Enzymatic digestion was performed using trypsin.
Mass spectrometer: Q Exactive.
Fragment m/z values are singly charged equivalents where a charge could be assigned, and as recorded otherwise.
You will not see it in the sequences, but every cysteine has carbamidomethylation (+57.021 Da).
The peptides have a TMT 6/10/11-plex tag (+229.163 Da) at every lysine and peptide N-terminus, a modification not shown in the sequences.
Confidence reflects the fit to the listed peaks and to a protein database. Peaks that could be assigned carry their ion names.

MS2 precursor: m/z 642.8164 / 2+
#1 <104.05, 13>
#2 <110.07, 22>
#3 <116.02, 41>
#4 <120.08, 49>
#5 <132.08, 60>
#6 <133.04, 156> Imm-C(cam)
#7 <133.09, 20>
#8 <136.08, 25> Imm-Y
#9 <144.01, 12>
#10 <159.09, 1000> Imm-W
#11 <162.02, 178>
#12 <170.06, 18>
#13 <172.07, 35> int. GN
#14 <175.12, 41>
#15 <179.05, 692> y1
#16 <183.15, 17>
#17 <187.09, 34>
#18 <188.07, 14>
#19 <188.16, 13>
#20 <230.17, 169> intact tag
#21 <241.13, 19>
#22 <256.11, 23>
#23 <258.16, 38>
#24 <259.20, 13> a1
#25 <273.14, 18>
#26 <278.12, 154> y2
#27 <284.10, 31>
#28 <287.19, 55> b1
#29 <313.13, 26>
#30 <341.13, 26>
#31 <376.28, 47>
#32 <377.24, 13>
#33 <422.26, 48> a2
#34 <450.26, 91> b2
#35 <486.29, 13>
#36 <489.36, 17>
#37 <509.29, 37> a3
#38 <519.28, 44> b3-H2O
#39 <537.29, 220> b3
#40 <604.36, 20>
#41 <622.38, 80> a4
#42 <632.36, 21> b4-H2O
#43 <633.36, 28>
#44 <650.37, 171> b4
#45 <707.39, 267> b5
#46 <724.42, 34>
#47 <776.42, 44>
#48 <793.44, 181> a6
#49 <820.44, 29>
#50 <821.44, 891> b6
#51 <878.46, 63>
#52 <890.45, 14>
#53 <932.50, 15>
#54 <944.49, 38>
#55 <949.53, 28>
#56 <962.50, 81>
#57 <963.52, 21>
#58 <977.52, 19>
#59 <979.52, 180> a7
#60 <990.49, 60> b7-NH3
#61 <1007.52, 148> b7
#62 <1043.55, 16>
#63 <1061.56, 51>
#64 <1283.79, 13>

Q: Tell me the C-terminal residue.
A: Cysteine, symbol C.

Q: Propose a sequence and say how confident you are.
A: GYSLGNWVC
Est. probability: 0.99
Other possibilities: none found